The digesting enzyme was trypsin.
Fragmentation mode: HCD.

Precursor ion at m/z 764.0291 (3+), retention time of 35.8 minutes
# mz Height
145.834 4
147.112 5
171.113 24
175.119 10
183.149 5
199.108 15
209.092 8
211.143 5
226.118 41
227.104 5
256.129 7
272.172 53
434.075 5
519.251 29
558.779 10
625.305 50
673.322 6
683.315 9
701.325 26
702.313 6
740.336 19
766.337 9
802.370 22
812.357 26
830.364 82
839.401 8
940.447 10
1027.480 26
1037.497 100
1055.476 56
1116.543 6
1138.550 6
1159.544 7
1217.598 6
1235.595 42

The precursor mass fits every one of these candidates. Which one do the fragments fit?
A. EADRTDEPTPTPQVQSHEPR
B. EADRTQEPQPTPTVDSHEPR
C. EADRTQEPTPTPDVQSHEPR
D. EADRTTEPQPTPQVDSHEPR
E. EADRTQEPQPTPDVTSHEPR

Option B.

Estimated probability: 99%
Identified fragments: y9+ = 1037.50; b7+ = 830.36; b9+ = 1055.48; y2+ = 272.17; y5+ = 625.31; y11+ = 1235.60; internal PQ = 226.12; y9++ = 519.25; b7-H2O+ = 812.36; a9+ = 1027.48; b6+ = 701.33; internal PT-CO = 171.11; a7+ = 802.37; y6+ = 740.34; internal PT = 199.11; y1+ = 175.12; y8+ = 940.45; b6-H2O+ = 683.32; y7+ = 839.40; internal EP-H2O = 209.09; y10+ = 1138.55; y11-H2O+ = 1217.60; y12-H2O++ = 673.32; internal EP = 227.10